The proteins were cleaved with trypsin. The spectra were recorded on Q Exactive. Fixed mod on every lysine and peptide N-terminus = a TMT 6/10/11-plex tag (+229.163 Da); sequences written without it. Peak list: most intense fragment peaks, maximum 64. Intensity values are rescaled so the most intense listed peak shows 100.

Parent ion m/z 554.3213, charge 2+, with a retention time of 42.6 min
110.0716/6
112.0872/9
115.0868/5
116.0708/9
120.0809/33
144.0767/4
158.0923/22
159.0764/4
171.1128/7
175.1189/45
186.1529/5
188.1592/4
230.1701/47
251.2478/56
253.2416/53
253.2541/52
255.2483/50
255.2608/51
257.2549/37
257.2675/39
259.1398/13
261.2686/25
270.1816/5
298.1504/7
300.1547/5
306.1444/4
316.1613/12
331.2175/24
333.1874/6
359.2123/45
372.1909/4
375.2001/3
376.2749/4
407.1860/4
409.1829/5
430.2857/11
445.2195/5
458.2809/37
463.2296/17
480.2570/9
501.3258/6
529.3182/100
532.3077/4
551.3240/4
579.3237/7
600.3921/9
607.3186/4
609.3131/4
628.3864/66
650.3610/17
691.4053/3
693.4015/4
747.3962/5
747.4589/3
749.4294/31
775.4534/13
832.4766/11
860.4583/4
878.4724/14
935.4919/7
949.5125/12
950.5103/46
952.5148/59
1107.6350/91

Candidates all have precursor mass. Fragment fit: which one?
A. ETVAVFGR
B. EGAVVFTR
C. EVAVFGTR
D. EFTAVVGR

C
The matched b and y ions number 3 for A, 4 for B, 12 for C and 5 for D.

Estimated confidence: 0.99
Identified fragments: b3 529.3182, parent 1107.6350, b4 628.3864, tag ion 230.1701, y1 175.1189, b1 359.2123, b2 458.2809, immonium F 120.0809, y7 749.4294, a1 331.2175, y1-NH3 158.0923, y4-NH3 463.2296, y6 650.3610, b5 775.4534, y2-NH3 259.1398, y3-NH3 316.1613, b6 832.4766, a2 430.2857, immonium R-NH3 112.0872, y4 480.2570, a4 600.3921, int(VA) 171.1128, y5 579.3237, a3 501.3258, y3 333.1874, int(VAV) 270.1816, int(GT) 159.0764, int(FGT) 306.1444, a5 747.4589, int(AVFG) 375.2001